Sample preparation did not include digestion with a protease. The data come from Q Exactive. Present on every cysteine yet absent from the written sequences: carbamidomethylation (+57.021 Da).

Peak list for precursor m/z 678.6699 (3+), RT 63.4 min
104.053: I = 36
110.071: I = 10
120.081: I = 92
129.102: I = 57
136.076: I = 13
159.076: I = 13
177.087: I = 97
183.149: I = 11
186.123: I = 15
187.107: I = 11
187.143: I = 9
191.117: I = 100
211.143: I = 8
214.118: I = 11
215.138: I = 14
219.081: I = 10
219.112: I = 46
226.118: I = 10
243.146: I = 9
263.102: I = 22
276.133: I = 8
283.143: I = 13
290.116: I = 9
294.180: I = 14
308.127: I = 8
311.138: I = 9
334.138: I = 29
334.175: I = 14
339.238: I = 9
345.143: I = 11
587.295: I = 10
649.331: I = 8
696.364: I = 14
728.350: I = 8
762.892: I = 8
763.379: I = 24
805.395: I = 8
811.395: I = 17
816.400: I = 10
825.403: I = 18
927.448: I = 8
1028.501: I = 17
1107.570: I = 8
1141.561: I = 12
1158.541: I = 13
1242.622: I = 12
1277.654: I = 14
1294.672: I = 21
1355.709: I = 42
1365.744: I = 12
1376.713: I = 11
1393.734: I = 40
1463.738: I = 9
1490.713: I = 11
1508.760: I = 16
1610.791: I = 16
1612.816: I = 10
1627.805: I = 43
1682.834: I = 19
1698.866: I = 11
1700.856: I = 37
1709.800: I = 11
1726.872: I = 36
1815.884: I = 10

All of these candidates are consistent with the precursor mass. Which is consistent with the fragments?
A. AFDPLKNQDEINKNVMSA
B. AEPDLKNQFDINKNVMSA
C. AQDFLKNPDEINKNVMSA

Chosen: A (AFDPLKNQDEINKNVMSA).

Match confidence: very strong, 99%
Identified fragments:
191.12: a2
177.09: y2
120.08: imm(F)
219.11: b2
1627.81: b14
1700.86: y15
104.05: imm(M)
1726.87: b15
334.14: b3
763.38: y7
263.10: int. FD
1682.83: y15-H2O
1610.79: b14-NH3
186.12: int. NV-CO
696.36: int. PLKNQD
1158.54: b10
159.08: y2-H2O
1698.87: a15
1490.71: y13
214.12: int. NV
183.15: int. PL-CO
219.08: int. MS
1815.88: y16
243.15: int. KN
339.24: int. PLK
290.12: y3-H2O
211.14: int. PL
805.40: b14-H2O^2+
308.13: y3
649.33: y6